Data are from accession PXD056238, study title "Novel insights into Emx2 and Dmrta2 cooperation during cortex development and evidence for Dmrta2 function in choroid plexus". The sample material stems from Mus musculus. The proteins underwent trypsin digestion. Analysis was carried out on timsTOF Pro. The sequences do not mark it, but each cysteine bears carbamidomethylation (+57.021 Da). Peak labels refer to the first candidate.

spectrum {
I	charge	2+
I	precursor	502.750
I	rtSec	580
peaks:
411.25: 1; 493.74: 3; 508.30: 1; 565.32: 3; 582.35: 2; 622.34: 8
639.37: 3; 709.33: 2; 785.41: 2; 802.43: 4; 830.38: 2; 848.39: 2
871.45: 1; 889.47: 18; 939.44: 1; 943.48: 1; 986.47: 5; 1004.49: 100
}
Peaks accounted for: 411.25 (y3-NH3), 493.74 (precursor-H2O++), 508.30 (y4-NH3), 565.32 (y5-NH3), 582.35 (y5), 622.34 (y6-NH3), 639.37 (y6), 785.41 (y7-NH3), 802.43 (y7), 830.38 (b8), 871.45 (y8-H2O), 889.47 (y8), 1004.49 (precursor)
Proposed peptide: DSYGGPPRR
Probability correct: 0.99
Theoretical neutral mass: 1003.4835 Da
Backbone bonds with an ion: 5 of 8
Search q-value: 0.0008
Precursor neutral mass: 1003.485 Da
Order not shown by the fragments: G5-R8